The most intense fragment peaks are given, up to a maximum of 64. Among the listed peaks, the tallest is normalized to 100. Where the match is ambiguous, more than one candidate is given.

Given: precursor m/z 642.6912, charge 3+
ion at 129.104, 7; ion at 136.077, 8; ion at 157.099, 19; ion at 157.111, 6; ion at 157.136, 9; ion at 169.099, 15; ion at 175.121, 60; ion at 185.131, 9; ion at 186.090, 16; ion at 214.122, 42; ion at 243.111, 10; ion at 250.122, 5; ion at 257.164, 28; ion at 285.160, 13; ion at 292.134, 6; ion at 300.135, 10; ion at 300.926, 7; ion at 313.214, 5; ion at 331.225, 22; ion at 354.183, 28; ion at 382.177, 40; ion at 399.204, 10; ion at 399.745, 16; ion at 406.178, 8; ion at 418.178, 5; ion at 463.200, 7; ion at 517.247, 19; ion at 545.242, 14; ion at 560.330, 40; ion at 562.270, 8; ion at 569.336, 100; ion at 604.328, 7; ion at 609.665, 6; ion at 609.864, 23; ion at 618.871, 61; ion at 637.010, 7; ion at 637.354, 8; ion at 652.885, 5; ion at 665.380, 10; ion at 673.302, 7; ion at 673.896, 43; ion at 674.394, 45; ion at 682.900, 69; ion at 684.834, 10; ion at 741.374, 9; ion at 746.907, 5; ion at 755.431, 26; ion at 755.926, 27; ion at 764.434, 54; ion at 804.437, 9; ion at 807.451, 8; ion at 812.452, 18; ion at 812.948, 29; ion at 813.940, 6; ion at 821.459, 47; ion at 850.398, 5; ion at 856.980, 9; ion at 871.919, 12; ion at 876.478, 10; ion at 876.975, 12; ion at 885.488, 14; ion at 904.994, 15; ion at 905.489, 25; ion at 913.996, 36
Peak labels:
* 175.121 = y1
* 331.225 = y2
* 399.745 = y6²⁺
* 569.336 = y9²⁺
* 618.871 = y10²⁺
* 682.900 = y11²⁺
* 764.434 = y12²⁺
* 821.459 = y13²⁺
* 856.980 = y14²⁺
* 885.488 = y15²⁺
* 913.996 = y16²⁺
* 609.665 = y16³⁺
* 157.099 = b2
* 214.122 = b3
* 285.160 = b4
* 399.204 = b5
* 562.270 = b6
* 876.478 = b16²⁺
* 157.111 = y1-H2O
* 313.214 = y2-H2O
* 560.330 = y9-H2O²⁺
* 609.864 = y10-H2O²⁺
* 673.896 = y11-H2O²⁺
* 674.394 = y11-NH3²⁺
* 755.431 = y12-H2O²⁺
* 755.926 = y12-NH3²⁺
* 812.452 = y13-H2O²⁺
* 812.948 = y13-NH3²⁺
* 876.975 = y15-NH3²⁺
* 904.994 = y16-H2O²⁺
* 905.489 = y16-NH3²⁺
* 382.177 = b5-NH3
* 545.242 = b6-NH3
* 673.302 = b7-NH3
* 129.104 = a2
* 257.164 = a4
* 637.010 = precursor-NH3³⁺
* 186.090 = AN internal
* 243.111 = GAN internal
* 292.134 = YQ internal
* 300.135 = GGAN internal
* 406.178 = NYQ internal
* 136.077 = imm. Y
Ranked matches:
  VGGANYQVPIEVRPDRR, 0.99
Elemental formula: C83H136N28O25 | Calculated monoisotopic mass: 1925.0231 Da | Precursor error: +14.8 ppm | Bonds covered: 11 of 16 | Source protein: Small ribosomal subunit protein uS7 (rpsG, A0A1D2LJ94) | Observed mass: 1925.052 Da

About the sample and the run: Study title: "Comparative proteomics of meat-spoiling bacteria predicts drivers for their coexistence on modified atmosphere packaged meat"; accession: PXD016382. Sample conditions: material: bacterial cells; medium: meat simulation medium; time: exponential growth phase. The protein sample was treated with trypsin for digestion. Recorded with HCD fragmentation (instrument: Q Exactive HF-X).